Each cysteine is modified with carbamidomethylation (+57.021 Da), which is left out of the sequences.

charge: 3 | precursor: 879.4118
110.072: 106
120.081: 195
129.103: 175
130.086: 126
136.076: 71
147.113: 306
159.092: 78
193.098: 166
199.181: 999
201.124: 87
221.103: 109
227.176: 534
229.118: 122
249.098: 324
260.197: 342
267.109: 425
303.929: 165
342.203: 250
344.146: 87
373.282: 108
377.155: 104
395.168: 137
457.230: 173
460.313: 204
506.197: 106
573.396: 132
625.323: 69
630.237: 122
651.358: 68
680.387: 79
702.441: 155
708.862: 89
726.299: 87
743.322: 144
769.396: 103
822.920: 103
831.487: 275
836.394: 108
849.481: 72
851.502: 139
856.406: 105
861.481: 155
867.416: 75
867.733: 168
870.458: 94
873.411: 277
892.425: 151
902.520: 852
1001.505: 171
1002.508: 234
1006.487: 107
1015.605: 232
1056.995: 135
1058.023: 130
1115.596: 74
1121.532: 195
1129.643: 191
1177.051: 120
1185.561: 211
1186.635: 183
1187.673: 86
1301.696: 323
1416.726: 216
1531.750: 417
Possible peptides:
- EHQETLDMDNPRDFIDCFLIK (prob. 0.99)
Modified residues: only the fixed ones; Elemental formula: C114H174N30O38S2; Monoisotopic mass: 2635.2047 Da; Error: +3.4 ppm; Share of listed intensity explained: 31%; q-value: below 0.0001; Taxon: Mus musculus; Stretches of unproven order: E4-T5, L6-D7, M8-D9, N10-D16, C17-F18
Assigned peaks: 267.109 = b2; 260.197 = y2; 249.098 = b2-H2O; 147.113 = y1; 873.411 = parent-H2O+++; 1185.561 = y19++; 1121.532 = y18++; 120.081 = imm. F; 129.103 = y1-H2O; 892.425 = y14++; 395.168 = b3; 130.086 = y1-NH3; 1177.051 = y19-NH3++; 373.282 = y3; 836.394 = y20+++; 1006.487 = y16++; 506.197 = b4-H2O; 110.072 = imm. H; 377.155 = b3-H2O; 769.396 = y12++; 680.387 = y5

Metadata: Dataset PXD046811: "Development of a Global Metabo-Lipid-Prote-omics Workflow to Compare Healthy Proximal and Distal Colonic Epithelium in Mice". Origin (species): Mus musculus. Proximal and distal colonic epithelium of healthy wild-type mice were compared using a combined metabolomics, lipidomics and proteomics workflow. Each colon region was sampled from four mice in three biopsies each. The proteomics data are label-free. Sample conditions: genotype: wild type; health: healthy. Enzyme: trypsin. Fragment spectra were generated by HCD and measured on Q Exactive HF-X.